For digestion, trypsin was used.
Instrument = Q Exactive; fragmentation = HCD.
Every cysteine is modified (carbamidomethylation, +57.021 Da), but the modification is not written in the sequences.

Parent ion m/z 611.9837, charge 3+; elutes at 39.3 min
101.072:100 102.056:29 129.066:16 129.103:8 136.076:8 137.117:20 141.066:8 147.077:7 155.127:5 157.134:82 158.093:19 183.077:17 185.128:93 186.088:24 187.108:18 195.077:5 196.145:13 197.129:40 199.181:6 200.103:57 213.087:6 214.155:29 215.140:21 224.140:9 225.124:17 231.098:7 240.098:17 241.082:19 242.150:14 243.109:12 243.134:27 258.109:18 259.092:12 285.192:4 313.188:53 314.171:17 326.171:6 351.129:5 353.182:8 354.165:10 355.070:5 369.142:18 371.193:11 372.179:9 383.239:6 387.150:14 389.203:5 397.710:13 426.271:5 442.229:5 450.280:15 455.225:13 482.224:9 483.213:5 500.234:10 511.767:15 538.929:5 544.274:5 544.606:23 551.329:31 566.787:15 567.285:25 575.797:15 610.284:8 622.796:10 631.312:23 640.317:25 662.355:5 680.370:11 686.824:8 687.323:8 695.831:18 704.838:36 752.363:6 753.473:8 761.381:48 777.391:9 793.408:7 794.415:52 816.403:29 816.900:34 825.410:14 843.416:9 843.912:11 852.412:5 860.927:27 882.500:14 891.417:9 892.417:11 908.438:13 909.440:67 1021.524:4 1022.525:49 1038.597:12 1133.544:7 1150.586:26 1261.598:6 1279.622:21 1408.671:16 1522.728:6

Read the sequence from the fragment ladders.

With a charge of 3+, the precursor at m/z 611.9837 amounts to 1832.929 Da as a neutral molecule.

The y series goes from the C-terminus, and its starting value is water plus a proton (19.018):
y(n) 314.171: +295.153 = a gap, not read here
y(n) 450.280: +136.109 = K(+8.01)
y(n) 551.329: +101.049 = T
y(n) 680.370: +129.041 = E
y(n) 794.415: +114.045 = N
y(n) 909.440: +115.025 = D
y(n) 1022.525: +113.085 = L/I
y(n) 1150.586: +128.061 = Q
y(n) 1279.622: +129.036 = E
y(n) 1408.671: +129.049 = E
Gap from the last y ion to MH+: 425.27 = a gap, not read here

b series, read from the N-terminus, beginning at a proton (1.007):
b2 185.128: +184.121 = a gap, perhaps A + L/I
b3 313.188: +128.060 = Q
b4 426.271: +113.083 = L/I

Putting the steps together: <gap 184.121>QLEEQLDNETK[+8.0142]<gap 295.153>. This is not a full sequence. L = Leu or Ile.

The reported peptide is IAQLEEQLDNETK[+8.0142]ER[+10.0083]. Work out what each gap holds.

Gap 184.121 -> IA (184.121)
Gap 295.153 -> ER[+10.0083] (295.152)
Whole peptide: calculated 1832.923 Da, measured 1832.929.

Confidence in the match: very strong, 99%
Peaks accounted for:
314.171,y2 +ER[+10.0083]
450.280,y3 +K[+8.0142]
551.329,y4 +T
680.370,y5 +E
794.415,y6 +N
397.710,y6^2
909.440,y7 +D
455.225,y7^2
1022.525,y8 +L
511.767,y8^2
1150.586,y9 +Q
575.797,y9^2
1279.622,y10 +E
640.317,y10^2
1408.671,y11 +E
704.838,y11^2
761.381,y12^2 +L
860.927,y14^2 +AQ
185.128,b2 +IA
313.188,b3 +Q
426.271,b4 +L
825.410,b14^2
662.355,y5-18
777.391,y6-17
892.417,y7-17
566.787,y9-18^2
567.285,y9-17^2
631.312,y10-18^2
695.831,y11-18^2
852.412,y14-17^2
816.403,b14-18^2
816.900,b14-17^2
157.134,a2
285.192,a3
200.103,int AQ
213.087,int ET-18
214.155,int QL-28
215.140,int LE-28
225.124,int LE-18
231.098,int ET
240.098,int EQ-18
241.082,int EE-18
242.150,int QL
243.134,int LE
258.109,int EQ
259.092,int EE
353.182,int QLE-18
354.165,int LEE-18
369.142,int EEQ-18
371.193,int QLE
372.179,int LEE
387.150,int EEQ
442.229,int AQLE
500.234,int QLEE
101.072,immonium Q
102.056,immonium E